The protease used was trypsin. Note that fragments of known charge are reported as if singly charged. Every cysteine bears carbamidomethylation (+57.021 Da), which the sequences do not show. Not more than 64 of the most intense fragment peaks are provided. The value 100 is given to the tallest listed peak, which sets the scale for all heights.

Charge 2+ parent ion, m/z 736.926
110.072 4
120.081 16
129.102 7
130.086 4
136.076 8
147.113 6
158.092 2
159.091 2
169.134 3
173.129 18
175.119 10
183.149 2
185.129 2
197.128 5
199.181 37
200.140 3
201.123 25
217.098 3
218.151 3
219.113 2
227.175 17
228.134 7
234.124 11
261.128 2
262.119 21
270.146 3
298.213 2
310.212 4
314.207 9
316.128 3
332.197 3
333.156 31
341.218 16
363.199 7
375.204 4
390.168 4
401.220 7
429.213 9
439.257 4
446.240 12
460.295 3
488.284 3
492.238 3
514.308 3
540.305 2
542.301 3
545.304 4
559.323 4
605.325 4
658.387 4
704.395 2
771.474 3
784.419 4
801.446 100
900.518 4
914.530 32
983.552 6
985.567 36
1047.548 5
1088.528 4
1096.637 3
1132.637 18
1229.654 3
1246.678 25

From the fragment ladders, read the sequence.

With a charge of 2+, the precursor at m/z 736.926 amounts to 1471.837 Da as a neutral molecule.

y series, C-terminal residue first, counted from water plus a proton (19.018):
y1 175.119: +156.101 = R
y3 363.199: +188.080 = a gap that may be G + M, or S + T (this step gives no order)
y4 492.238: +129.039 = E
y5 605.325: +113.087 = L/I
y6 704.395: +99.070 = V
y7 801.446: +97.051 = P
y8 914.530: +113.084 = L/I
y9 985.567: +71.037 = A
y10 1132.637: +147.070 = F
y11 1246.678: +114.041 = N
Going from the last y ion to the whole peptide (MH+): 226.17 = perhaps L/I + L/I

The b ladder begins at 1.007 (a proton) and is read from the N-terminus:
b2 227.175: +226.168 = perhaps L/I + L/I
b3 341.218: +114.043 = N
b4 488.284: +147.066 = F
b5 559.323: +71.039 = A

Partial sequence: [226.168]NFALPVLE[188.080]R. Each L may be isoleucine.

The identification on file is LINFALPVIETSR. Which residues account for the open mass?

LI accounts for the 226.168 gap (calc. 226.168).
TS accounts for the 188.080 gap (calc. 188.080).
The whole peptide comes to 1471.840 Da, against 1471.837 measured.

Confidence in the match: 0.99
Assigned peaks: 175.119 = y1 | 363.199 = y3 | 492.238 = y4 | 605.325 = y5 | 704.395 = y6 | 801.446 = y7 | 914.530 = y8 | 985.567 = y9 | 1132.637 = y10 | 1246.678 = y11 | 227.175 = b2 | 341.218 = b3 | 488.284 = b4 | 559.323 = b5 | 158.092 = y1-17 | 784.419 = y7-17 | 1229.654 = y11-17 | 542.301 = b5-17 | 199.181 = a2 | 460.295 = a4 | 169.134 = internal PV-28 | 185.129 = internal AL | 197.128 = internal PV | 200.140 = internal IN-28 | 219.113 = internal FA | 228.134 = internal IN | 234.124 = internal NF-28 | 262.119 = internal NF | 310.212 = internal LPV | 332.197 = internal FAL | 333.156 = internal NFA | 375.204 = internal INF | 439.257 = internal PVIE | 446.240 = internal INFA | 540.305 = internal PVIET | 120.081 = F immonium